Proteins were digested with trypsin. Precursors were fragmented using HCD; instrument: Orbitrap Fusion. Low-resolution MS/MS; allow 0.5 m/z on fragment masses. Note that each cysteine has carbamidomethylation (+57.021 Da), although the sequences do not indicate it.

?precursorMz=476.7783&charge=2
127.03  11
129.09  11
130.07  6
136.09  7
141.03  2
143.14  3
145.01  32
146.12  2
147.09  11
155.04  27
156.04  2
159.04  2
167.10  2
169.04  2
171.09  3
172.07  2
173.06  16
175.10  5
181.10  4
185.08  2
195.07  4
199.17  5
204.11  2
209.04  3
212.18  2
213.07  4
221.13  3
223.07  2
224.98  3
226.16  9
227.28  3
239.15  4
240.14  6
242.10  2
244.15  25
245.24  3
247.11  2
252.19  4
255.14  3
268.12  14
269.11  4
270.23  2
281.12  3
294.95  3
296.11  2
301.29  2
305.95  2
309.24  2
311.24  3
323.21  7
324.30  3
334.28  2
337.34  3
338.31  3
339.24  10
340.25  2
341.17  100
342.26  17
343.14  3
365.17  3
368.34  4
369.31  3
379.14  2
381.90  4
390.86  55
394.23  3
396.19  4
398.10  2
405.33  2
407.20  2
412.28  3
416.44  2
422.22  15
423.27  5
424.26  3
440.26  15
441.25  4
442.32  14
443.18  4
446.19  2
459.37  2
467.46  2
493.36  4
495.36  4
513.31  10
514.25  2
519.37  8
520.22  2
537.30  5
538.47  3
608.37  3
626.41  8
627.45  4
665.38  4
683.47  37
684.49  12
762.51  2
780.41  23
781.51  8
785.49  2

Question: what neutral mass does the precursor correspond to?
Neutral mass = 2 × (m/z − 1.00728) = 951.542 Da.

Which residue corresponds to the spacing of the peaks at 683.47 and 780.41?
The peaks are 96.94 apart, matching proline (P) with residue mass 97.05.

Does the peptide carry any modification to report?
None to report.

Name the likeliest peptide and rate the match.
ATPGLATPPK
Estimated probability: 0.99
Alternative assignments: none in contention

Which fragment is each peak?
y1 at 147.09 | y2 at 244.15 | y3 at 341.17 | y4 at 442.32 | y5 at 513.31 | y6 at 626.41 | y7 at 683.47 | y8 at 780.41 | y8 2+ at 390.86 | b2 at 173.06 | b5 at 440.26 | y1-H2O at 129.09 | y2-H2O at 226.16 | y3-H2O at 323.21 | y6-H2O at 608.37 | y7-H2O at 665.38 | b2-H2O at 155.04 | b3-H2O at 252.19 | b4-H2O at 309.24 | b5-H2O at 422.22 | b6-H2O at 493.36 | a2 at 145.01 | a3 at 242.10 | b5-H2O isotope at 423.27 | y4 isotope at 443.18 | y5 isotope at 514.25 | y6 isotope at 627.45 | y7 isotope at 684.49 | y8 isotope at 781.51

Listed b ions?
b2 and b5.

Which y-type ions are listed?
y1, y2, y3, y4, y5, y6, y7 and y8.

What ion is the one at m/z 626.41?
mz=626.41; ion=y6; description=the last 6 residues (LATPPK), charge 1+